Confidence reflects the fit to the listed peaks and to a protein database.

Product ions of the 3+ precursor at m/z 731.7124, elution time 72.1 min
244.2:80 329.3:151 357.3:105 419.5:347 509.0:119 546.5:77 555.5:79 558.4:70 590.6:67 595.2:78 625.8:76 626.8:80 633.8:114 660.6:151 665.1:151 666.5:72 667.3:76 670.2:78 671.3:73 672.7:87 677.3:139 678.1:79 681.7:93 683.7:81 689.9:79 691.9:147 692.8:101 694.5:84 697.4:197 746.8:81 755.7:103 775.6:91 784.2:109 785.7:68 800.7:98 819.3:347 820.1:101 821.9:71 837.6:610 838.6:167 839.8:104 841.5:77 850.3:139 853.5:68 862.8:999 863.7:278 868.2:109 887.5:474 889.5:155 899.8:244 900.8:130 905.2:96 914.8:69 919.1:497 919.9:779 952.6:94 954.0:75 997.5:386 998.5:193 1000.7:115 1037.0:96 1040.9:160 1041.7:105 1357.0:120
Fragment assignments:
837.6,y7
419.5,y7++
952.6,y8
697.4,y12++
819.3,y14++
862.8,y15++
919.1,y16++
1040.9,y19++
357.3,b4
666.5,y5-NH3
667.3,b7-H2O
838.6,y7 iso1
Best candidate: LSGVLSQDATRIDPGHELER, probability 0.90
Modifications: none; Chemical formula: C92H153N29O33; Explained intensity: 35%; Cleavages seen: 7 of 19; Residues whose order the peaks leave open: S2-V4, Q7-D8, A9-I12, P14-R20

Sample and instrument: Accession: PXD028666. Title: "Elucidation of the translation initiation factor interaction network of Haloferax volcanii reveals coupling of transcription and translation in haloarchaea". Sample organism: Haloferax volcanii. Sample details: material: cytoplasmic extract, nickel affinity eluate; extract: His6-tag co-affinity isolation, tryptic digest. Protease used: trypsin. The instrument in this experiment was LTQ Orbitrap Velos; ions were fragmented by CID. Fragment m/z values are accurate only to about 0.5.